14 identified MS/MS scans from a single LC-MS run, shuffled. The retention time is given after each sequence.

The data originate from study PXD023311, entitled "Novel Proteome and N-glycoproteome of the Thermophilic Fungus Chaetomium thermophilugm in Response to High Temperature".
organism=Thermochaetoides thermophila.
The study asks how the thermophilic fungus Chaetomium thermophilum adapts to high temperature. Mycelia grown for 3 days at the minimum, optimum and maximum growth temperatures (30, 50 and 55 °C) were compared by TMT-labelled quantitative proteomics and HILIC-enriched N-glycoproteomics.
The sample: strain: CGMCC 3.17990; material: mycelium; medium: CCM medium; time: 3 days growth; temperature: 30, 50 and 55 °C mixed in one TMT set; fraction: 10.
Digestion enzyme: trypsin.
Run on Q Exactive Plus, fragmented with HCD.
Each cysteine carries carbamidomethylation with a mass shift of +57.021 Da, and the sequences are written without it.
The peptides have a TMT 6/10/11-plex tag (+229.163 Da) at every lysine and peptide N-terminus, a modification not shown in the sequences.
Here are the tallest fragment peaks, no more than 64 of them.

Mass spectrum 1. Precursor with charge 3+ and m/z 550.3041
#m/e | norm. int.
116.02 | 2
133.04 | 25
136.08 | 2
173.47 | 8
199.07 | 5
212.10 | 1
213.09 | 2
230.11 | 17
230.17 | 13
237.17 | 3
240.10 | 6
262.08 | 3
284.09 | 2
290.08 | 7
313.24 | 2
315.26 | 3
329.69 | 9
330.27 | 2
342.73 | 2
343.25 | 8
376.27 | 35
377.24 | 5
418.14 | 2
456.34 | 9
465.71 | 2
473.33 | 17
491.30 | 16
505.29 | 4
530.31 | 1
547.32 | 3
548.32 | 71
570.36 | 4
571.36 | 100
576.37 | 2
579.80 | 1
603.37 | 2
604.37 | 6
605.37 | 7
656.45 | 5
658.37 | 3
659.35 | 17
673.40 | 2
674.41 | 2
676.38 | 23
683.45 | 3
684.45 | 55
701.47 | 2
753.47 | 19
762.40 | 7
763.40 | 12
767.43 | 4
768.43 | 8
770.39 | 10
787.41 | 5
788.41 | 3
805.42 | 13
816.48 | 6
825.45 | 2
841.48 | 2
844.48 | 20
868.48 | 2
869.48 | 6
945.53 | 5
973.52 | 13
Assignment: IIDICEQGDK - firm, 99%
Assigned peaks: imm(C(cam)) (133.04), tag ion (230.17), internal CE-28 (262.08), internal CE (290.08), a1 (315.26), y4-18^2+ (329.69), b1 (343.25), y1 (376.27), internal CEQ (418.14), b2 (456.34), y2 (491.30), y3-18 (530.31), y3 (548.32), b3 (571.36), a4 (656.45), y4-18 (658.37), y4-17 (659.35), y4 (676.38), b4 (684.45), y5-18 (787.41), y5 (805.42), a5 (816.48), b5 (844.48), a6 (945.53), b6 (973.52)
Eluted at 22.7 min

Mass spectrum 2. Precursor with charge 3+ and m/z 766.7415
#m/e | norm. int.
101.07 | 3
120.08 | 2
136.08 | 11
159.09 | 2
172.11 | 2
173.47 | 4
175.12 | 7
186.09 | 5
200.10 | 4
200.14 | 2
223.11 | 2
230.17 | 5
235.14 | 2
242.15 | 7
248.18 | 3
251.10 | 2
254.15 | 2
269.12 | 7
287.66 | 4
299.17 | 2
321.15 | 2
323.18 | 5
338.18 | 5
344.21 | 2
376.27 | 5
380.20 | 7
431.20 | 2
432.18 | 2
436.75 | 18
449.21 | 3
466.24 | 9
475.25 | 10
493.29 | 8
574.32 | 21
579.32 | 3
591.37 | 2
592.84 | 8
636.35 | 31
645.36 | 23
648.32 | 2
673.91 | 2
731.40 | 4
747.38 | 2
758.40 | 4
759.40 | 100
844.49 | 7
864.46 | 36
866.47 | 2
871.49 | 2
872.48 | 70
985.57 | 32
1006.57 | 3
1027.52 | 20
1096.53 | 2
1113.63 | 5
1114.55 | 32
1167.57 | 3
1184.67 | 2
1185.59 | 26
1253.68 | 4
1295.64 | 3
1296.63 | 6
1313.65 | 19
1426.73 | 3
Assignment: NMVANLLQASYVEGIQYR - firm, 99%
Assigned peaks: imm(Q) (101.07), imm(Y) (136.08), internal QA-28 (172.11), y1 (175.12), internal AN (186.09), internal QA (200.10), internal SY-28 (223.11), tag ion (230.17), internal LQ (242.15), internal SY (251.10), internal ANL (299.17), y2-17 (321.15), y2 (338.18), b1 (344.21), y3-17 (449.21), y3 (466.24), b2 (475.25), b3 (574.32), y4 (579.32), y5 (636.35), b4 (645.36), y11-18^2+ (648.32), a5 (731.40), y6-18 (747.38), b5 (759.40), a6 (844.49), y7 (864.46), b6 (872.48), b7 (985.57), y8 (1027.52), y9-18 (1096.53), b8 (1113.63), y9 (1114.55), y10-18 (1167.57), b9 (1184.67), y10 (1185.59), b10-18 (1253.68), y11-18 (1295.64), y11-17 (1296.63), y11 (1313.65), y12 (1426.73)
Eluted at 33.8 min

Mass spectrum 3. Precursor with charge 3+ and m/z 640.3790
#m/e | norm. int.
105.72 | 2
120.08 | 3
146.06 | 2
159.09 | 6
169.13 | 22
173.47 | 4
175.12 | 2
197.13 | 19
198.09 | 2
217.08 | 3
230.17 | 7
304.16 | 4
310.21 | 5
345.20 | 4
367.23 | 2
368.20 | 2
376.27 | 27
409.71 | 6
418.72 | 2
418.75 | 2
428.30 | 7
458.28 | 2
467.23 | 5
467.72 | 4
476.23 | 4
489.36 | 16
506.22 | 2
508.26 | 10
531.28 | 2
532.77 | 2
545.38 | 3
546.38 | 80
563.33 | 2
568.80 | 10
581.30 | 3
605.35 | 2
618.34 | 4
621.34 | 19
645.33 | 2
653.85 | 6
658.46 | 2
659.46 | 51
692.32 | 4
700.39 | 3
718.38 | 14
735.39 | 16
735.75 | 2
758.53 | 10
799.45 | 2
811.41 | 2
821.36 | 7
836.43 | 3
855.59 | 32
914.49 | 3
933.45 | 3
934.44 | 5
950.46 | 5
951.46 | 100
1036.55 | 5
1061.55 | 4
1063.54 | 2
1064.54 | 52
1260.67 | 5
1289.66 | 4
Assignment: DYLNTDLPVLGLK - firm, 99%
Assigned peaks: internal PV-28 (169.13), internal PV (197.13), internal TD (217.08), tag ion (230.17), internal LPV (310.21), b1 (345.20), internal PVLG (367.23), y1 (376.27), y6^2+ (428.30), y2 (489.36), b2 (508.26), y3 (546.38), b3 (621.34), y4 (659.46), b4 (735.39), y5 (758.53), b5 (836.43), y6 (855.59), b6-18 (933.45), b6-17 (934.44), b6 (951.46), a7 (1036.55), b7 (1064.54), b9 (1260.67)
Eluted at 32.8 min

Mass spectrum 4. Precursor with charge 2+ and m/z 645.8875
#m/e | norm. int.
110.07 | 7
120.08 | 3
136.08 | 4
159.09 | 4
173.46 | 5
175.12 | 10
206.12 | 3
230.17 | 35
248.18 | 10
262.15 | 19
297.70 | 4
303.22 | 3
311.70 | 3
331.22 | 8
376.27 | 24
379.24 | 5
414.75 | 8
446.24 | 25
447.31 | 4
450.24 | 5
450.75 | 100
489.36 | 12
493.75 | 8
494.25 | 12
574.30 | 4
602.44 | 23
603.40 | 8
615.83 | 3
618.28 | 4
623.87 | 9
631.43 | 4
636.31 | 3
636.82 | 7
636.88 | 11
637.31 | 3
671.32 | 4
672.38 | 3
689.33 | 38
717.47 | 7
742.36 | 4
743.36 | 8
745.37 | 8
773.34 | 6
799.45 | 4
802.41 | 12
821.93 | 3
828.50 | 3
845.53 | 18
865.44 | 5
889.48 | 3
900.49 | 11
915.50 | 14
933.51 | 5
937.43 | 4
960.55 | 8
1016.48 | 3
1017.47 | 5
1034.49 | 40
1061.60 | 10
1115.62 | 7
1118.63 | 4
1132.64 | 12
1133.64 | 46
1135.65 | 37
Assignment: TDQDLLK - firm, 99%
Assigned peaks: tag ion (230.17), a1 (303.22), b1 (331.22), y1 (376.27), y5-17^2+ (414.75), b2 (446.24), y2 (489.36), b3 (574.30), y3 (602.44), precursor-18^2+ (636.88), b4-18 (671.32), b4 (689.33), y4 (717.47), b5 (802.41), y5-17 (828.50), y5 (845.53), b6 (915.50), y6 (960.55)
Eluted at 18.0 min

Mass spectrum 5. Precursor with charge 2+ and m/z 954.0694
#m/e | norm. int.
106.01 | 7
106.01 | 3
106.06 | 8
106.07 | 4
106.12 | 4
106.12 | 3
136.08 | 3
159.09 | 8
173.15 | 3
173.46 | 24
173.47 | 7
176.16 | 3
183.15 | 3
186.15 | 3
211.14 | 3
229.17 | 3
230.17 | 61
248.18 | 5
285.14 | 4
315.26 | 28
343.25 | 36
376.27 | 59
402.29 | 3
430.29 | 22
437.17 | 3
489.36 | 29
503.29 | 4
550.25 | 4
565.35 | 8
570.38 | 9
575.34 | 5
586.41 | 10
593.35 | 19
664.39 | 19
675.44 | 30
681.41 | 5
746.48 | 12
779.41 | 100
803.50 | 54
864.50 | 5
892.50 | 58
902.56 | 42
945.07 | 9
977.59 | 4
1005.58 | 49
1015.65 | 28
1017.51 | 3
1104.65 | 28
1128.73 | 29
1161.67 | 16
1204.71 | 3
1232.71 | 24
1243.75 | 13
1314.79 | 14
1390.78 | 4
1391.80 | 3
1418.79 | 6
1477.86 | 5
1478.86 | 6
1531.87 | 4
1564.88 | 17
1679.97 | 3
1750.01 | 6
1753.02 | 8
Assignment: ISYADIIVGAWLK - firm, 99%
Assigned peaks: imm(Y) (136.08), imm(W) (159.09), tag ion (230.17), a1 (315.26), b1 (343.25), y1 (376.27), a2 (402.29), b2 (430.29), internal SYAD (437.17), y2 (489.36), a3 (565.35), b3-18 (575.34), b3 (593.35), b4 (664.39), y3 (675.44), y4 (746.48), b5 (779.41), y5 (803.50), a6 (864.50), b6 (892.50), y6 (902.56), precursor-18^2+ (945.07), a7 (977.59), b7 (1005.58), y7 (1015.65), b8 (1104.65), y8 (1128.73), b9 (1161.67), a10 (1204.71), b10 (1232.71), y9 (1243.75), y10 (1314.79), b11 (1418.79), y11 (1477.86), y11 isotope (1478.86), b12 (1531.87), y12 (1564.88)
Eluted at 36.5 min

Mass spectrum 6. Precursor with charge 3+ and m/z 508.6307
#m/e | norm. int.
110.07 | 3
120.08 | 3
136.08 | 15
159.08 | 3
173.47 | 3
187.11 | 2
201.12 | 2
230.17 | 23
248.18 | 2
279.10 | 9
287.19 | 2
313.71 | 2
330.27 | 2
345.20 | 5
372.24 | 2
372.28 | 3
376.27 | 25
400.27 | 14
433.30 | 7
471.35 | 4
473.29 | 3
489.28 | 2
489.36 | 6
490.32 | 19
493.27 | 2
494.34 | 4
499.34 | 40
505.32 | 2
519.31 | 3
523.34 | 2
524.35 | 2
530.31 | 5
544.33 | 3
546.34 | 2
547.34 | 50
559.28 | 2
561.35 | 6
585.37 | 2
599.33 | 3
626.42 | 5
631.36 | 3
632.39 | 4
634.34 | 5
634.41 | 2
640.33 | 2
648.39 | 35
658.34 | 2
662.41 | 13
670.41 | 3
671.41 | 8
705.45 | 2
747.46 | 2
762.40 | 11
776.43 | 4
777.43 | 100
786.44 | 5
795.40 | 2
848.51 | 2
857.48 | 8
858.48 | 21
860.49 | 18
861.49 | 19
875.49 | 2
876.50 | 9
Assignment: GLVYDVTGNK - firm, 99%
Assigned peaks: imm(Y) (136.08), internal TG (159.08), internal VT (201.12), tag ion (230.17), internal YD (279.10), b1 (287.19), a2 (372.28), y1 (376.27), b2 (400.27), a3 (471.35), y2-17 (473.29), y2 (490.32), b3 (499.34), y3-17 (530.31), y3 (547.34), y4-17 (631.36), a4 (634.41), y4 (648.39), b4 (662.41), y5 (747.46), b5 (777.43), a6 (848.51), b6 (876.50)
Eluted at 22.4 min

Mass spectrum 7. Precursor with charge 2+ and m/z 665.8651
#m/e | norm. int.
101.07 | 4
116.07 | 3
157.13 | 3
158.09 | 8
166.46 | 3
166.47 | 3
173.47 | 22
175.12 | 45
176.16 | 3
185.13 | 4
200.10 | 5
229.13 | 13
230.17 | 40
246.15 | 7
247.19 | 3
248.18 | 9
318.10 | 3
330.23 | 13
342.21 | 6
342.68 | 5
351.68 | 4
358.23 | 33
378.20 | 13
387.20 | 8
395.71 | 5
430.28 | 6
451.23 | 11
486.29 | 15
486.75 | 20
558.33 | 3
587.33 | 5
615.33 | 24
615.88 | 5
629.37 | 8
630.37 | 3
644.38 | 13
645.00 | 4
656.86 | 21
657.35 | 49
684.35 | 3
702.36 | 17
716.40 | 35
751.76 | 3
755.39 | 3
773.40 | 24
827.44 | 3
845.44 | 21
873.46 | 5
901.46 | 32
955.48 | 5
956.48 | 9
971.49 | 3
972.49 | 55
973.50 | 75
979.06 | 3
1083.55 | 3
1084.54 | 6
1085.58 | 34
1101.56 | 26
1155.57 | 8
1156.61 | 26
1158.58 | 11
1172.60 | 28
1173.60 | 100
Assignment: QQESAQALAR - firm, 99%
Assigned peaks: imm(Q) (101.07), internal AL-28 (157.13), y1-17 (158.09), y1 (175.12), internal AL (185.13), internal AQ (200.10), y2-17 (229.13), tag ion (230.17), y2 (246.15), a1 (330.23), y3-17 (342.21), b1 (358.23), y4 (430.28), b2 (486.29), y5 (558.33), a3 (587.33), b3 (615.33), y6 (629.37), precursor-18^2+ (656.86), precursor-17^2+ (657.35), b4-18 (684.35), b4 (702.36), y7 (716.40), b5-18 (755.39), b5 (773.40), y8-18 (827.44), y8 (845.44), a6 (873.46), b6 (901.46), y9-17 (956.48), b7 (972.49), y9 (973.50), b8 (1085.58), b9 (1156.61)
Eluted at 9.5 min

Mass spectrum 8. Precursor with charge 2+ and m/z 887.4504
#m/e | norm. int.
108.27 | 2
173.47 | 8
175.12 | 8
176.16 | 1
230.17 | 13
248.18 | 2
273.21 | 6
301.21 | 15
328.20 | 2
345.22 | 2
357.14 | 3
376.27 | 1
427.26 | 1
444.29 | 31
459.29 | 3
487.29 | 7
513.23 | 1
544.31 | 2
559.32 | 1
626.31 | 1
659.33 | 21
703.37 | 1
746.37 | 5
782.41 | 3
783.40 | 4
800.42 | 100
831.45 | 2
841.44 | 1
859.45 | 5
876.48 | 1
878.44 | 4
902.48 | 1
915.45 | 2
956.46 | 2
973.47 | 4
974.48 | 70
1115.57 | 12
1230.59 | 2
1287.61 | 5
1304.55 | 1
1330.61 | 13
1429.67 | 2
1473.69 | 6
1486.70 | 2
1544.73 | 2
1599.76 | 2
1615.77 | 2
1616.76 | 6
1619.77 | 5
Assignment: AWGDSLDPSGDVGIR - firm, 99%
Assigned peaks: y1 (175.12), tag ion (230.17), a1 (273.21), b1 (301.21), y3-17 (328.20), y3 (345.22), internal DPSG (357.14), y4-17 (427.26), y4 (444.29), a2 (459.29), b2 (487.29), internal PSGDVG (513.23), b3 (544.31), y5 (559.32), b4 (659.33), y7 (703.37), b5 (746.37), y8-18 (782.41), y8-17 (783.40), y8 (800.42), a6 (831.45), b6-18 (841.44), b6 (859.45), precursor-18^2+ (878.44), y9 (915.45), b7-18 (956.46), b7 (974.48), y11 (1115.57), y12 (1230.59), y13 (1287.61), b11 (1330.61), b12 (1429.67), y14 (1473.69), b13 (1486.70)
Eluted at 25.1 min

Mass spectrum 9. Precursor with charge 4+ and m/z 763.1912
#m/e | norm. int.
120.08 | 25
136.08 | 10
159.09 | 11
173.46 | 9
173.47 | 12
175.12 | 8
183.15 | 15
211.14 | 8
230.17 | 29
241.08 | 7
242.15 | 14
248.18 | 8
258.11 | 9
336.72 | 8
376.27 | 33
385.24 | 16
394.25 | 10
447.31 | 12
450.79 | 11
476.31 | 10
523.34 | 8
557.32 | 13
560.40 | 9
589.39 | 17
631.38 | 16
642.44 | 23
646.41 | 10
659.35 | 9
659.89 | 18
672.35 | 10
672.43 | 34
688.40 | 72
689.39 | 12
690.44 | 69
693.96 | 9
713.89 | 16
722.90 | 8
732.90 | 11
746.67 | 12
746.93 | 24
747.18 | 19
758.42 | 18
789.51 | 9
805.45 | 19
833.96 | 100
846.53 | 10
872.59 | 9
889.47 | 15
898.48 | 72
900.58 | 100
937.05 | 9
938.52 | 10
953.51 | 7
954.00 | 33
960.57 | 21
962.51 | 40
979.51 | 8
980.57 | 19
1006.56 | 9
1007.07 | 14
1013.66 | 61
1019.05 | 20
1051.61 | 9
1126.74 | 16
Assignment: FVLTPIIIQEGSFGGPILYENKR - firm, 99%
Assigned peaks: imm(F) (120.08), imm(Y) (136.08), y1 (175.12), internal PI-28 (183.15), internal PI (211.14), tag ion (230.17), internal IQ (242.15), internal QE (258.11), b2 (476.31), b3 (589.39), y8^2+ (631.38), y3 (646.41), y9^2+ (659.89), b4-18 (672.43), y10^2+ (688.40), b4 (690.44), y12^2+ (805.45), y13^2+ (833.96), y14-18^2+ (889.47), y14^2+ (898.48), b6 (900.58), y5 (938.52), y15-18^2+ (953.51), y15-17^2+ (954.00), y15^2+ (962.51), b7 (1013.66), y16^2+ (1019.05), y6 (1051.61), b8 (1126.74)
Eluted at 33.9 min

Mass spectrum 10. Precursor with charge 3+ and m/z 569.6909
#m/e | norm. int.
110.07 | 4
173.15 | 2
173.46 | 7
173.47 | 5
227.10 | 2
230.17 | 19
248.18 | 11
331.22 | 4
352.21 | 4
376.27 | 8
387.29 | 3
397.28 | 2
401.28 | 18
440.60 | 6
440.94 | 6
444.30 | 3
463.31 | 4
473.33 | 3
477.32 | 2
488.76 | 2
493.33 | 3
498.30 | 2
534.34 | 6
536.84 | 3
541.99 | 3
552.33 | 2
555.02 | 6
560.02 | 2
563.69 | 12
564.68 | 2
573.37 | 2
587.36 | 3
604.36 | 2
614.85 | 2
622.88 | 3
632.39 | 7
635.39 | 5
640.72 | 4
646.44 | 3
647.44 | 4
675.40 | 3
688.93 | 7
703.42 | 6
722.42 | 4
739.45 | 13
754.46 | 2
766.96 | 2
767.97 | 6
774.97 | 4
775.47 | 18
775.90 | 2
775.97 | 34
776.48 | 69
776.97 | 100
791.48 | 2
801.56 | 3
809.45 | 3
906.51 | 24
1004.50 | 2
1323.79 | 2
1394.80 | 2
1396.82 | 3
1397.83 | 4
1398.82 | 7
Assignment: TLKPSSTASK - firm, 99%
Assigned peaks: tag ion (230.17), b1 (331.22), y1 (376.27), b3^2+ (401.28), b2 (444.30), y2 (463.31), b5^2+ (493.33), y3 (534.34), b6^2+ (536.84), precursor-18^3+ (563.69), b7^2+ (587.36), b8^2+ (622.88), y8^2+ (632.39), y4 (635.39), y9^2+ (688.93), y5 (722.42), b3 (801.56), y6 (809.45), y7 (906.51)
Eluted at 11.5 min

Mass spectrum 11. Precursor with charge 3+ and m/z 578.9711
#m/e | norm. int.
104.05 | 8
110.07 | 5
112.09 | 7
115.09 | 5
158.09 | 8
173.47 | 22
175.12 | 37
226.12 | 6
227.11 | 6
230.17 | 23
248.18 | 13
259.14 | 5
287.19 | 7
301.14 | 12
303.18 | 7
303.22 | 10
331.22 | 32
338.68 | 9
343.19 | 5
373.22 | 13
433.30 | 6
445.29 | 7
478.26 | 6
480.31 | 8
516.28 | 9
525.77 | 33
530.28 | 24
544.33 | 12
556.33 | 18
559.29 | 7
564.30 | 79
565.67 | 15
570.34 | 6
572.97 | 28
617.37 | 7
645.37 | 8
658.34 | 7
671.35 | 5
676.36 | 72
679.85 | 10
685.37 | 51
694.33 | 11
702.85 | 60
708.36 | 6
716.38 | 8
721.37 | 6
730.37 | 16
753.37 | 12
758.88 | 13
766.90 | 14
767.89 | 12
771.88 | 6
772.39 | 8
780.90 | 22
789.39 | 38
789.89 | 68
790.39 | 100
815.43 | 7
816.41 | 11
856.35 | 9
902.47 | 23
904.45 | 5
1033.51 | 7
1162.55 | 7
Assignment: TPQEMSRPTTTTR - firm, 99%
Assigned peaks: imm(M) (104.05), imm(R-17) (112.09), y1-17 (158.09), y1 (175.12), internal PQ (226.12), tag ion (230.17), y2-17 (259.14), a1 (303.22), b1 (331.22), y6^2+ (338.68), y4 (478.26), y9^2+ (525.77), b7^2+ (530.28), b3 (556.33), precursor-18^3+ (572.97), y6 (676.36), b10^2+ (679.85), b4 (685.37), y12-17^2+ (694.33), y12^2+ (702.85), b11-18^2+ (721.37), b11^2+ (730.37), b12-18^2+ (771.88), b12-18^2+ isotope (772.39), b12^2+ (780.90), y7-17 (815.43), b5 (816.41), y8-17 (902.47), y9-17 (1033.51), y10-17 (1162.55)
Eluted at 8.4 min

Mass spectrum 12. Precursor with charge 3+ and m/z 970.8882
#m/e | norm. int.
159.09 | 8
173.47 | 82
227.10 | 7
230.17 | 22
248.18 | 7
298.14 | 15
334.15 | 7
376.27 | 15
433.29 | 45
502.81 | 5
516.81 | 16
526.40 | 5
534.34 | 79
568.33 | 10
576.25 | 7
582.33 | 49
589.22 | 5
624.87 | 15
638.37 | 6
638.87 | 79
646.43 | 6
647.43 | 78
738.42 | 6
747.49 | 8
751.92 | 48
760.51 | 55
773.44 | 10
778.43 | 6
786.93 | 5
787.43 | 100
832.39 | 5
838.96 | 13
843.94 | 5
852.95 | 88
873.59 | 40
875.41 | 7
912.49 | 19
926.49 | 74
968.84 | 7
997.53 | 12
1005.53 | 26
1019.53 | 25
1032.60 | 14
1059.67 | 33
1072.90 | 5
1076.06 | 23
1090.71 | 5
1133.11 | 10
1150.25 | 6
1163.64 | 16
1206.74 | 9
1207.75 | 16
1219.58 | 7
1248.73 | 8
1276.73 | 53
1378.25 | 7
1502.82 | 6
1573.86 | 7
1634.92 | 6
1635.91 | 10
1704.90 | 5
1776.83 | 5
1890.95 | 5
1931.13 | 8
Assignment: GKTGTEMLPEAMFWLLLTGK - firm, 99%
Assigned peaks: imm(W) (159.09), internal PE (227.10), tag ion (230.17), internal PEA (298.14), internal FW (334.15), y1 (376.27), y2 (433.29), b6^2+ (516.81), y3 (534.34), internal PEAMF (576.25), b7^2+ (582.33), b8^2+ (638.87), y4 (647.43), b10^2+ (751.92), y5 (760.51), b11-18^2+ (778.43), b11^2+ (787.43), b12-18^2+ (843.94), b12^2+ (852.95), y6 (873.59), b13^2+ (926.49), b14^2+ (1019.53), b6 (1032.60), y7 (1059.67), b15^2+ (1076.06), b7 (1163.64), y8 (1206.74), a8 (1248.73), b8 (1276.73), b10 (1502.82), b11 (1573.86), y12 (1634.92), b12 (1704.90)
Eluted at 37.7 min

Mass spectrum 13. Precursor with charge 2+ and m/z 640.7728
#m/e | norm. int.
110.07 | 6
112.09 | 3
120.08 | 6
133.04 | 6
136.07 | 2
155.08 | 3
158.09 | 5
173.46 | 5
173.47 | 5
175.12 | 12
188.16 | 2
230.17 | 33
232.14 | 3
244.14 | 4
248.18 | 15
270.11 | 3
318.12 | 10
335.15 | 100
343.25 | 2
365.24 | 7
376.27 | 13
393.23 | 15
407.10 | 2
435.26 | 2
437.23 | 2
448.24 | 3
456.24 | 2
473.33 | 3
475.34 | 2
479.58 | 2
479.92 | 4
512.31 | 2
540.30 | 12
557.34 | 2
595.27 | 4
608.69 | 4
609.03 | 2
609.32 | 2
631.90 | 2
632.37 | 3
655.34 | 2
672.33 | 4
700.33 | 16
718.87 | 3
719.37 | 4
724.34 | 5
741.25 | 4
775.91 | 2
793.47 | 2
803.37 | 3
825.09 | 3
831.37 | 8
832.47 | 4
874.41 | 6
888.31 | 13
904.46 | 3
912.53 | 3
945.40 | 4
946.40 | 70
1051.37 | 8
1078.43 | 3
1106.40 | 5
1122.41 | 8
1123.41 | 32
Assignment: YFCMDCR - firm, 99%
Assigned peaks: imm(R-17) (112.09), imm(F) (120.08), imm(C(cam)) (133.04), imm(Y) (136.07), y1-17 (158.09), y1 (175.12), tag ion (230.17), y2-17 (318.12), y2 (335.15), a1 (365.24), b1 (393.23), internal CMD (407.10), a2 (512.31), b2 (540.30), a3 (672.33), b3 (700.33), y5 (741.25), a4 (803.37), b4 (831.37), y6 (888.31), b5 (946.40)
Eluted at 20.3 min

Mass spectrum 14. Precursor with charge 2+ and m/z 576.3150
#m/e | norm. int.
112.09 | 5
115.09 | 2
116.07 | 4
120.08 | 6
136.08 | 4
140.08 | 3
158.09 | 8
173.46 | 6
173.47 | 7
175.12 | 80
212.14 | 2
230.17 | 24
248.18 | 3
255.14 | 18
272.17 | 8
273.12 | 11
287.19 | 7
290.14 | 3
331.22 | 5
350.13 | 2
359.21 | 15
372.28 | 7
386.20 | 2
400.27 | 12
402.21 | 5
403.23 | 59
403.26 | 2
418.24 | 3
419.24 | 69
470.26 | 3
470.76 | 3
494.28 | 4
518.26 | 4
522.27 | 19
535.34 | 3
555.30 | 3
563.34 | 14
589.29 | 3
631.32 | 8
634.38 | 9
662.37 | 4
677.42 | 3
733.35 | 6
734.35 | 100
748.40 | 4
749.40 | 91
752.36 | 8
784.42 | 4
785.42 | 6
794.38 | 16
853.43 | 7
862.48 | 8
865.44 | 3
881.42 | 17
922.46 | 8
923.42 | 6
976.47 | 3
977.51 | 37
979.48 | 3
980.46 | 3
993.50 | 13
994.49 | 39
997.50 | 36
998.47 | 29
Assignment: GLYADIDR - firm, 99%
Assigned peaks: imm(R-17) (112.09), imm(Y) (136.08), y1-17 (158.09), y1 (175.12), tag ion (230.17), y2-17 (273.12), b1 (287.19), y2 (290.14), internal YAD (350.13), a2 (372.28), y3-17 (386.20), b2 (400.27), y3 (403.23), y4 (518.26), a3 (535.34), b3 (563.34), y5 (589.29), b4 (634.38), b5 (749.40), y6 (752.36), b6 (862.48), y7 (865.44), b7 (977.51)
Probable second peptide in the scan: EYPDFPR (2+), giving y2 (272.17), y3 (419.24), b2 (522.27), y5 (631.32), b4 (734.35), y6 (794.38), b5 (881.42)
Eluted at 18.7 min